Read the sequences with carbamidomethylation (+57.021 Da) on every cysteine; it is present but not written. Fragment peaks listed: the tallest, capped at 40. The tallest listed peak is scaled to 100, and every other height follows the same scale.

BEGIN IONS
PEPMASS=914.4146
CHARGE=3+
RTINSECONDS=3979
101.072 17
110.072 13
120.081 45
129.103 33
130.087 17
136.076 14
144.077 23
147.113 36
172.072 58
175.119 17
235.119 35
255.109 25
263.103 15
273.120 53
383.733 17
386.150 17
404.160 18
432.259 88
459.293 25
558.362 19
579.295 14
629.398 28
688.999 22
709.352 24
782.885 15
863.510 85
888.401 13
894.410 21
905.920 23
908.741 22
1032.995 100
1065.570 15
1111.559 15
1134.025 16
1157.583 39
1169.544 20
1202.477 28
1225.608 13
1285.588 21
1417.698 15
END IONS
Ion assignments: y1 at 147.11, y5 at 459.29, y6 at 558.36, y7 at 629.40, y8^2 at 383.73, y9 at 863.51, y9^2 at 432.26, y11 at 1065.57, y12 at 1225.61, y19^2 at 1033.00, y21^2 at 1134.03, y22^2 at 1169.54, y24^2 at 1285.59, b1 at 172.07, b2 at 273.12, b3 at 404.16, y1-H2O at 129.10, y1-NH3 at 130.09, b2-H2O at 255.11, b3-H2O at 386.15, a1 at 144.08, precursor-NH3^3 at 908.74, int PH at 235.12, immonium Q at 101.07, immonium H at 110.07, immonium F at 120.08
What it could be:
- [Carbamyl]-QTMASDPHSLEEFCSDPHAVAGALK [confident]
Calculated monoisotopic mass: 2740.2221 Da
Precursor mass error: -0.1 ppm
Intensity explained: 76%
Bonds covered: 13 of 24
Precursor neutral mass: 2740.222 Da
Residues the ladder does not order: S5-D6, P7-F13, S15-D16, A21-L24

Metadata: The biological source of the sample is Homo sapiens. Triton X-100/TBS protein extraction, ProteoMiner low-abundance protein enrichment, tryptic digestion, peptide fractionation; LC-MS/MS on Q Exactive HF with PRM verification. Conditions of this sample: material: bladder tissue; method: LC-MS/MS, Q Exactive HF. Proteins were proteolysed with trypsin. The fragments were produced by HCD.